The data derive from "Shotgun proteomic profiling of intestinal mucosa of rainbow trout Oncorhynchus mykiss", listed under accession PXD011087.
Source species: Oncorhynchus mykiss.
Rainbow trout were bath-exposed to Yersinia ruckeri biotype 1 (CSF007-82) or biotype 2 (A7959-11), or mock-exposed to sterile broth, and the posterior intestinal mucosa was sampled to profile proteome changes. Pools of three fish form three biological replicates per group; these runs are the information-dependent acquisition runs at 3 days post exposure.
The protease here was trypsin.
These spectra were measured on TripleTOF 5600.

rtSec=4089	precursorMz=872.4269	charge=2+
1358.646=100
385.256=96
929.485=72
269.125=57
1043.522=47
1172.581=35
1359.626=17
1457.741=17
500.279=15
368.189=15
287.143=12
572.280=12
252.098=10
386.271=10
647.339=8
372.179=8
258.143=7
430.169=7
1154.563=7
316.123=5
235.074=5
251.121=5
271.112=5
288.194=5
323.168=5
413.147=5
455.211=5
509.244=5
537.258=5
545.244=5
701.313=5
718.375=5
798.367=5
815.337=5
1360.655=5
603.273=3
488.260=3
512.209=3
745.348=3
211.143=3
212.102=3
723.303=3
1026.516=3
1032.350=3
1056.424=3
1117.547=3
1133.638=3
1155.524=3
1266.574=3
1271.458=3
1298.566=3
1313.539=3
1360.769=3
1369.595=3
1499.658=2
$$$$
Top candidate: NATVWENPNAFDPLR (almost certain, 99%)
PTMs: none | Chemical formula: C78H114N22O24 | Matched intensity: 73%
Ion assignments: 385.256 is y3 | 500.279 is y4 | 647.339 is y5 | 718.375 is y6 | 929.485 is y8 | 1043.522 is y9 | 1172.581 is y10 | 1358.646 is y11 | 1457.741 is y12 | 572.280 is b5 | 701.313 is b6 | 1026.516 is y9-NH3 | 1154.563 is y10-H2O | 1155.524 is y10-NH3 | 269.125 is b3-H2O | 368.189 is b4-H2O | 211.143 is internal PL | 212.102 is internal NP | 430.169 is internal WEN